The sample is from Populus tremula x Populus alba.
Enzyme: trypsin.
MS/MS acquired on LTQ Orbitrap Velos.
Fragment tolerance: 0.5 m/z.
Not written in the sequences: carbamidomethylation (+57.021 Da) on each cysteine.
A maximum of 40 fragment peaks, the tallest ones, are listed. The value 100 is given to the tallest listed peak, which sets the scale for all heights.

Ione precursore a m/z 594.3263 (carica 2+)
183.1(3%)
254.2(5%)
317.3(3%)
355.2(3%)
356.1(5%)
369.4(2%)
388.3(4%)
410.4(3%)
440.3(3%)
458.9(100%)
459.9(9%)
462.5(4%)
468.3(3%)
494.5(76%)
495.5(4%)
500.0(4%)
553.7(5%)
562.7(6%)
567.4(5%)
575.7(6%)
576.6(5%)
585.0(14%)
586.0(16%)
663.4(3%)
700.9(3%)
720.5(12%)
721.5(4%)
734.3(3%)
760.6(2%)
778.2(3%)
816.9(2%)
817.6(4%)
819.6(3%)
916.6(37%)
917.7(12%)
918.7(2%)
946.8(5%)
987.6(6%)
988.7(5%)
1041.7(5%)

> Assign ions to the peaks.
458.9,y8^2
494.5,y9^2
916.6,y8
917.7,y8 M+1
720.5,y6
987.6,y9
254.2,b3-18
1041.7,b10
988.7,y9 M+1
388.3,y3
721.5,y6 M+1
468.3,b5
819.6,y7
183.1,b2-18
663.4,y5
410.4,y7^2
369.4,b4

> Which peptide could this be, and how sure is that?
{"VTAPVGQM[+15.9949]QLK": "near certain"}

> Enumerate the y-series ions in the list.
y3, y5, y6, y7, y8 and y9.

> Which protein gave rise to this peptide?
Uncharacterized protein (POPTR_006G038400v4, A0ACC0SS37, Populus trichocarpa), residues 1557 to 1567 (shared; other genes: 2).